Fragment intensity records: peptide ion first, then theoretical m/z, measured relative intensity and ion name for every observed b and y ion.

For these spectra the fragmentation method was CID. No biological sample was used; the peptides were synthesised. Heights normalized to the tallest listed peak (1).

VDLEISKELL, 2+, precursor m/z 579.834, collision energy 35
pic 215.103 / 0.03 [b2]
pic 245.186 / 0.12 [y2]
pic 328.187 / 0.03 [b3]
pic 457.229 / 0.41 [b4]
pic 472.787 / 0.07 [y8^2]
pic 502.324 / 0.09 [y4]
pic 514.287 / 1.00 [b9^2]
pic 530.300 / 0.01 [y9^2]
pic 570.313 / 0.49 [b5]
pic 589.356 / 0.16 [y5]
pic 657.345 / 0.04 [b6]
pic 702.440 / 0.14 [y6]
pic 785.440 / 0.04 [b7]
pic 831.482 / 0.08 [y7]
pic 914.483 / 0.39 [b8]
pic 944.566 / 0.05 [y8]
pic 1027.567 / 0.37 [b9]

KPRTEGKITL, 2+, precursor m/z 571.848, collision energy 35
pic 233.150 / 0.09 [y2]
pic 346.234 / 0.02 [y3]
pic 382.256 / 0.07 [b3]
pic 399.235 / 0.07 [b7^2]
pic 455.777 / 0.64 [b8^2]
pic 459.274 / 0.07 [y8^2]
pic 474.329 / 0.05 [y4]
pic 483.304 / 0.30 [b4]
pic 506.301 / 1.00 [b9^2]
pic 507.801 / 0.14 [y9^2]
pic 531.350 / 0.09 [y5]
pic 612.346 / 0.06 [b5]
pic 669.368 / 0.03 [b6]
pic 761.440 / 0.02 [y7]
pic 797.463 / 0.19 [b7]
pic 910.547 / 0.16 [b8]
pic 917.541 / 0.02 [y8]
pic 1011.595 / 0.02 [b9]
pic 1014.594 / 0.03 [y9]

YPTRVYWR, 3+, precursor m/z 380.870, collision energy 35
pic 261.123 / 0.03 [b2]
pic 361.198 / 0.03 [y2]
pic 390.706 / 0.02 [b6^2]
pic 440.743 / 0.24 [y6^2]
pic 489.269 / 1.00 [y7^2]
pic 524.262 / 0.01 [y3]

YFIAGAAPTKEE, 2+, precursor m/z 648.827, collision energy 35
pic 277.103 / 0.05 [y2]
pic 311.139 / 0.32 [b2]
pic 373.190 / 0.01 [y7^2]
pic 401.701 / 0.03 [y8^2]
pic 405.198 / 0.09 [y3]
pic 424.223 / 0.25 [b3]
pic 437.219 / 0.01 [y9^2]
pic 493.761 / 0.09 [y10^2]
pic 495.260 / 0.19 [b4]
pic 506.246 / 0.04 [y4]
pic 510.779 / 0.03 [b10^2]
pic 552.282 / 0.13 [b5]
pic 567.295 / 0.04 [y11^2]
pic 575.301 / 0.25 [b11^2]
pic 603.298 / 1.00 [y5]
pic 623.319 / 0.40 [b6]
pic 674.336 / 0.49 [y6]
pic 694.356 / 0.73 [b7]
pic 745.373 / 0.17 [y7]
pic 791.409 / 0.03 [b8]
pic 802.394 / 0.69 [y8]
pic 873.431 / 0.51 [y9]
pic 892.456 / 0.07 [b9]
pic 986.515 / 0.31 [y10]
pic 1020.551 / 0.22 [b10]
pic 1149.594 / 0.25 [b11]

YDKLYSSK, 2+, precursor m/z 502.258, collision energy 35
pic 147.113 / 0.03 [y1]
pic 234.145 / 0.05 [y2]
pic 242.624 / 0.03 [y4^2]
pic 260.642 / 0.05 [b4^2]
pic 279.098 / 0.10 [b2]
pic 321.177 / 0.12 [y3]
pic 363.213 / 0.33 [y6^2]
pic 385.690 / 0.03 [b6^2]
pic 407.193 / 0.08 [b3]
pic 420.727 / 0.18 [y7^2]
pic 429.206 / 0.03 [b7^2]
pic 484.240 / 1.00 [y4]
pic 520.277 / 0.15 [b4]
pic 597.324 / 0.45 [y5]
pic 683.340 / 0.08 [b5]
pic 725.419 / 0.38 [y6]
pic 770.372 / 0.05 [b6]
pic 840.446 / 0.15 [y7]
pic 857.404 / 0.13 [b7]

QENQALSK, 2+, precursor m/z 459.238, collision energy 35
pic 147.113 / 0.15 [y1]
pic 209.637 / 0.02 [y4^2]
pic 234.145 / 1.00 [y2]
pic 258.108 / 0.17 [b2]
pic 273.666 / 0.15 [y5^2]
pic 330.687 / 0.20 [y6^2]
pic 347.229 / 0.45 [y3]
pic 372.151 / 0.29 [b3]
pic 395.209 / 0.23 [y7^2]
pic 418.266 / 0.86 [y4]
pic 500.210 / 0.08 [b4]
pic 546.325 / 0.23 [y5]
pic 571.247 / 0.05 [b5]
pic 660.367 / 0.38 [y6]
pic 684.331 / 0.09 [b6]
pic 771.363 / 0.12 [b7]
pic 789.410 / 0.08 [y7]

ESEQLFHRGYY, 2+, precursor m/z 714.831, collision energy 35
pic 345.145 / 0.11 [y2]
pic 346.124 / 0.03 [b3]
pic 402.166 / 0.02 [y3]
pic 421.701 / 0.01 [y6^2]
pic 474.183 / 0.03 [b4]
pic 478.243 / 0.03 [y7^2]
pic 514.251 / 0.11 [b8^2]
pic 542.762 / 0.32 [b9^2]
pic 558.267 / 0.49 [y4]
pic 587.267 / 0.08 [b5]
pic 606.793 / 0.14 [y9^2]
pic 624.294 / 1.00 [b10^2]
pic 650.309 / 0.28 [y10^2]
pic 695.326 / 0.71 [y5]
pic 734.336 / 0.03 [b6]
pic 842.394 / 0.72 [y6]
pic 871.394 / 0.17 [b7]
pic 955.478 / 0.30 [y7]
pic 1027.496 / 0.10 [b8]
pic 1083.537 / 0.09 [y8]
pic 1084.517 / 0.07 [b9]
pic 1212.580 / 0.03 [y9]
pic 1247.580 / 0.01 [b10]

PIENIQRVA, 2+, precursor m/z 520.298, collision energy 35
pic 189.123 / 0.02 [y2]
pic 211.144 / 0.22 [b2]
pic 340.187 / 0.18 [b3]
pic 345.224 / 0.26 [y3]
pic 426.240 / 1.00 [b7^2]
pic 454.230 / 0.14 [b4]
pic 471.772 / 0.01 [y8^2]
pic 473.283 / 0.48 [y4]
pic 475.775 / 0.80 [b8^2]
pic 567.314 / 0.17 [b5]
pic 586.367 / 0.15 [y5]
pic 695.372 / 0.08 [b6]
pic 700.410 / 0.37 [y6]
pic 829.453 / 0.91 [y7]
pic 851.473 / 0.05 [b7]
pic 942.537 / 0.09 [y8]

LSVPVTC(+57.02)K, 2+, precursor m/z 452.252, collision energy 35
pic 201.123 / 0.08 [b2]
pic 300.192 / 0.06 [b3]
pic 302.660 / 0.04 [y5^2]
pic 352.194 / 0.16 [y6^2]
pic 408.191 / 0.02 [y3]
pic 604.312 / 1.00 [y5]
pic 703.381 / 0.18 [y6]
pic 790.413 / 0.03 [y7]

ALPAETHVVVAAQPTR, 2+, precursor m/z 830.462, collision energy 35
pic 373.219 / 0.06 [y3]
pic 482.261 / 0.01 [b5]
pic 501.278 / 0.04 [y4]
pic 572.315 / 0.06 [y5]
pic 589.836 / 0.01 [y11^2]
pic 643.352 / 0.11 [y6]
pic 644.356 / 0.03 [b13^2]
pic 654.357 / 0.01 [y12^2]
pic 692.883 / 0.02 [b14^2]
pic 720.367 / 0.05 [b7]
pic 738.402 / 1.00 [y14^2]
pic 742.421 / 0.11 [y7]
pic 743.407 / 0.03 [b15^2]
pic 794.944 / 0.01 [y15^2]
pic 819.436 / 0.09 [b8]
pic 841.489 / 0.22 [y8]
pic 918.504 / 0.06 [b9]
pic 940.557 / 0.10 [y9]
pic 1017.573 / 0.07 [b10]
pic 1077.616 / 0.10 [y10]
pic 1088.610 / 0.04 [b11]
pic 1159.647 / 0.03 [b12]
pic 1178.664 / 0.08 [y11]
pic 1287.706 / 0.05 [b13]
pic 1307.707 / 0.02 [y12]
pic 1475.797 / 0.02 [y14]

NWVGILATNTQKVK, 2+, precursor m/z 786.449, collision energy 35
pic 246.181 / 0.02 [y2]
pic 301.130 / 0.19 [b2]
pic 374.276 / 0.04 [y3]
pic 400.198 / 0.29 [b3]
pic 457.219 / 0.15 [b4]
pic 502.335 / 0.07 [y4]
pic 558.343 / 0.02 [y10^2]
pic 570.303 / 0.14 [b5]
pic 586.854 / 0.17 [y11^2]
pic 603.382 / 0.07 [y5]
pic 636.388 / 0.66 [y12^2]
pic 683.388 / 0.09 [b6]
pic 713.396 / 0.04 [b13^2]
pic 717.425 / 0.15 [y6]
pic 729.427 / 0.08 [y13^2]
pic 754.425 / 0.11 [b7]
pic 818.473 / 0.46 [y7]
pic 855.472 / 0.03 [b8]
pic 889.510 / 0.82 [y8]
pic 969.515 / 0.02 [b9]
pic 1002.594 / 0.99 [y9]
pic 1070.563 / 0.03 [b10]
pic 1115.678 / 0.15 [y10]
pic 1172.700 / 1.00 [y11]
pic 1198.621 / 0.04 [b11]
pic 1271.768 / 0.31 [y12]
pic 1326.716 / 0.05 [b12]
pic 1425.785 / 0.13 [b13]

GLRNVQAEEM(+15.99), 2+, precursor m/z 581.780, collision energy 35
pic 166.053 / 0.04 [y1]
pic 295.096 / 0.35 [y2]
pic 327.214 / 0.14 [b3]
pic 424.138 / 0.23 [y3]
pic 434.735 / 0.07 [b8^2]
pic 441.257 / 0.05 [b4]
pic 495.176 / 0.69 [y4]
pic 496.727 / 0.13 [y8^2]
pic 499.257 / 0.14 [b9^2]
pic 540.325 / 0.52 [b5]
pic 553.269 / 0.03 [y9^2]
pic 623.234 / 0.32 [y5]
pic 668.384 / 1.00 [b6]
pic 722.303 / 0.04 [y6]
pic 739.421 / 0.60 [b7]
pic 836.345 / 0.11 [y7]
pic 868.464 / 0.94 [b8]
pic 992.447 / 0.02 [y8]
pic 997.506 / 0.57 [b9]